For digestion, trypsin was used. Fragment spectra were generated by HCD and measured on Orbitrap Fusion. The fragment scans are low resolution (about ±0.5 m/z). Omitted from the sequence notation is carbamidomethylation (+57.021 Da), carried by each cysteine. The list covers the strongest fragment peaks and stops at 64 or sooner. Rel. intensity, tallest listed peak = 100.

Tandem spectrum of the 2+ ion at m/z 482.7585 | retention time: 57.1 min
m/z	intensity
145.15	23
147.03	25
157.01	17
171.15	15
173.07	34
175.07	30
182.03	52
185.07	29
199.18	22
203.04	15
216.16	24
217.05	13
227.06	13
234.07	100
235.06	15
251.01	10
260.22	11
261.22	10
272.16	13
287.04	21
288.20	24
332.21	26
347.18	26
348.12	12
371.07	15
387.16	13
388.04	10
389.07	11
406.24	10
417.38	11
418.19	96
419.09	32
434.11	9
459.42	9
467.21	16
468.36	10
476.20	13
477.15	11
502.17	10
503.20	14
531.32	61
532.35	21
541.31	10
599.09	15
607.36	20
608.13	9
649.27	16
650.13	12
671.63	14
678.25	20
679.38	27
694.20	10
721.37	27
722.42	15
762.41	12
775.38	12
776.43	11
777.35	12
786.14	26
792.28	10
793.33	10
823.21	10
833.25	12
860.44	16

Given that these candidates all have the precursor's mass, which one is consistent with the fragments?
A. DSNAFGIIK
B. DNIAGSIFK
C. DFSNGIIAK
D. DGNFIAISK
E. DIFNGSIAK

Option: D; peptide: DGNFIAISK. b and y ion matches: 5 for A, 2 for B, 2 for C, 10 for D and 2 for E.

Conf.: confident, 99%
Annotated peaks: 147.03 y1 | 234.07 y2 | 347.18 y3 | 418.19 y4 | 531.32 y5 | 678.25 y6 | 792.28 y7 | 173.07 b2 | 287.04 b3 | 434.11 b4 | 775.38 y7-NH3 | 419.09 y4+i | 532.35 y5+i